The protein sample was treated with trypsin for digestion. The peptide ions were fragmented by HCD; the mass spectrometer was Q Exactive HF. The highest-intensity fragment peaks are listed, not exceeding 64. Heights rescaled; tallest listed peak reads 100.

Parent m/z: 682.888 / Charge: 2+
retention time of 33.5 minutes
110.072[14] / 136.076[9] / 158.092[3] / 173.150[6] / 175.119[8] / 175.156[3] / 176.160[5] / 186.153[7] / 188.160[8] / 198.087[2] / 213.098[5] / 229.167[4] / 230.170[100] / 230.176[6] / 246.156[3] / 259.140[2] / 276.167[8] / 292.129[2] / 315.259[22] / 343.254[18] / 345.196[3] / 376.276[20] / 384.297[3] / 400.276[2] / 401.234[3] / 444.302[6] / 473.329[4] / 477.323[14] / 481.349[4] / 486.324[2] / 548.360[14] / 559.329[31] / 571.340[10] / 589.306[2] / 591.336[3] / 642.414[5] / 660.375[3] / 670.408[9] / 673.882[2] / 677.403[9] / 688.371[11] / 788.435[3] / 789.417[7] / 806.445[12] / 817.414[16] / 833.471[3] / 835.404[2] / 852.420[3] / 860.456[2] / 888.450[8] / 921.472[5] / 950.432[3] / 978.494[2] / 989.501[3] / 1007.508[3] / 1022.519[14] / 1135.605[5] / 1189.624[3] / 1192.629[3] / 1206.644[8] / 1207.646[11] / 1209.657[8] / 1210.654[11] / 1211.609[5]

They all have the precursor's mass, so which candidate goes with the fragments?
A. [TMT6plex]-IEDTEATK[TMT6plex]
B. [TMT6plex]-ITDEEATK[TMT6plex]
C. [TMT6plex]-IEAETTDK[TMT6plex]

B
b and y ions with a match: 10 for A, 14 for B and 4 for C.

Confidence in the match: high
Fragment matches: whole tag (230.17), b3 (559.33), a1 (315.26), y1 (376.28), b1 (343.25), b5 (817.41), y7 (1022.52), y2 (477.32), y3 (548.36), y5 (806.45), b4 (688.37), y4 (677.40), b6 (888.45), y5-NH3 (789.42), b2 (444.30), y6 (921.47), b7 (989.50), y5-H2O (788.44), y4-NH3 (660.38), a6 (860.46), precursor-H2O^2 (673.88)